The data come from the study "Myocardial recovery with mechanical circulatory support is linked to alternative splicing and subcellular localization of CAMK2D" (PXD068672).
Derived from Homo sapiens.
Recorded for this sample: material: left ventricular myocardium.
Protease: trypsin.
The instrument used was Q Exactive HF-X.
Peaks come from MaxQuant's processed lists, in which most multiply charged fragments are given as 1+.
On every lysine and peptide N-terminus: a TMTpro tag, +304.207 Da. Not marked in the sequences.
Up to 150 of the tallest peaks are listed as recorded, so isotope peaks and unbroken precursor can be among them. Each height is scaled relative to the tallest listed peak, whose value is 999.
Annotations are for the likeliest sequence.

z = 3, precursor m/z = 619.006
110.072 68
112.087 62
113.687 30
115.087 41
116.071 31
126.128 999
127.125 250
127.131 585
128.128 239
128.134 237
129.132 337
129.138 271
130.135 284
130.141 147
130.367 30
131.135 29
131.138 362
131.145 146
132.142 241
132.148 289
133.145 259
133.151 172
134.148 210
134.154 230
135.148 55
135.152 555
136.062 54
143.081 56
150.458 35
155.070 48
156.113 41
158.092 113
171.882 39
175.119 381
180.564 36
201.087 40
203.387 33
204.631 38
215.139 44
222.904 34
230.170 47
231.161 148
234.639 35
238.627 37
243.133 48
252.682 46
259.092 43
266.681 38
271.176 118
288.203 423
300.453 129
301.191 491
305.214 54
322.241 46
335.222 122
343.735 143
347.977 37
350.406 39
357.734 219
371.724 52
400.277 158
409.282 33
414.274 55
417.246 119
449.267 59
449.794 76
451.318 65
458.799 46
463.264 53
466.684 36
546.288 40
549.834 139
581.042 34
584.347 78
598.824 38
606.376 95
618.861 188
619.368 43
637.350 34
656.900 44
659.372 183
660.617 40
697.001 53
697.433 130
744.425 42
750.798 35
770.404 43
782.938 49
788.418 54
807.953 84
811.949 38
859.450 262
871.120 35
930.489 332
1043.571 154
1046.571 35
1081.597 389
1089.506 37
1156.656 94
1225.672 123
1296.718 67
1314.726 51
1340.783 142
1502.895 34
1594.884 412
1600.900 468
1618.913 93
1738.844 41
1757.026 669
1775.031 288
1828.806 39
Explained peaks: 112.087 imm. R-NH3, 115.087 internal-AA-CO, 126.128 reporter ion, 127.125 reporter ion, 127.131 reporter ion, 128.128 reporter ion, 128.134 reporter ion, 129.132 reporter ion, 129.138 reporter ion, 130.135 reporter ion, 130.141 reporter ion, 131.135 reporter ion, 131.138 reporter ion, 131.145 reporter ion, 132.142 reporter ion, 132.148 reporter ion, 133.145 reporter ion, 133.151 reporter ion, 134.148 reporter ion, 134.154 reporter ion, 135.148 reporter ion, 135.152 reporter ion, 143.081 internal-AA, 158.092 y1-NH3, 175.119 y1, 201.087 internal-AE, 215.139 internal-EL-CO, 231.161 b1²⁺, 243.133 internal-EL, 259.092 internal-EE, 266.681 b2²⁺, 271.176 y2-NH3, 288.203 y2, 301.191 b3-H3PO4²⁺, 305.214 intact tag, 357.734 b4-H3PO4²⁺, 414.274 b5-H3PO4²⁺, 417.246 y3, 449.794 b6-H3PO4²⁺, 463.264 b5²⁺, 546.288 y4, 549.834 b8-H3PO4²⁺, 598.824 b8²⁺, 606.376 b9-H3PO4²⁺, 659.372 y5, 770.404 y6-H2O, 788.418 y6, 859.450 y7, 930.489 y8, 1043.571 y9, 1156.656 y10, 1225.672 y11-H3PO4, 1296.718 y12-H3PO4, 1340.783 b10-H3PO4
Suggested sequence: RAS(+79.97)LLAAELEELR, high
Modified residues: phosphorylation on S3 | Chemical formula: C71[13C]7H137N20[15N]2O27P | Matched intensity: 67% | Source protein: Myosin-7B (MYH7B, A7E2Y1) | Location: 1726-1738 | Species: Homo sapiens | Order not shown by the fragments: none